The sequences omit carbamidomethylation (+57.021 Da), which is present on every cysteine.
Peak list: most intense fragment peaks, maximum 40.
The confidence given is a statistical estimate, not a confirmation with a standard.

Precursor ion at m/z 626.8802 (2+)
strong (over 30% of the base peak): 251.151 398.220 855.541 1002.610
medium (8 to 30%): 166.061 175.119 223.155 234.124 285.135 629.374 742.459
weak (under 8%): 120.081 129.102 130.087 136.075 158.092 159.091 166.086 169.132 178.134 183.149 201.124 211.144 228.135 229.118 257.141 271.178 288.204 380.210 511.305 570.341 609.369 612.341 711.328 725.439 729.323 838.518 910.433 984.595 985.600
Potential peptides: {"LHFIIGNGILR": "99%"}
Molecular formula: C59H97N17O13 | Calculated monoisotopic mass: 1251.7452 Da | Precursor mass error: +0.5 ppm | Explained intensity: 80% | Bonds covered: 7 of 10 | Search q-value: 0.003
Marked peaks: {"y_1": 175.119, "y_2": 288.204, "y_6": 629.374, "y_7": 742.459, "y_8": 855.541, "y_9": 1002.610, "y_10^2": 570.341, "b_2": 251.151, "b_3": 398.220, "b_4": 511.305, "y_1-17": 158.092, "y_2-17": 271.178, "y_6-17": 612.341, "y_7-17": 725.439, "y_8-17": 838.518, "b_3-18": 380.210, "a_2": 223.155, "int(HF-28)": 257.141, "int(HF)": 285.135, "imm F": 120.081}

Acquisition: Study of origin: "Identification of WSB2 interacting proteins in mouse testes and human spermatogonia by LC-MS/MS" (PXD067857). Species in the dataset: Homo sapiens and Mus musculus. Sample details: material: testis lysate; treatment: anti-WSB2 pull-down. Protein digestion was performed with trypsin. MS used: Orbitrap Fusion Lumos. Fragment m/z values are singly charged equivalents where a charge could be assigned, and as recorded otherwise.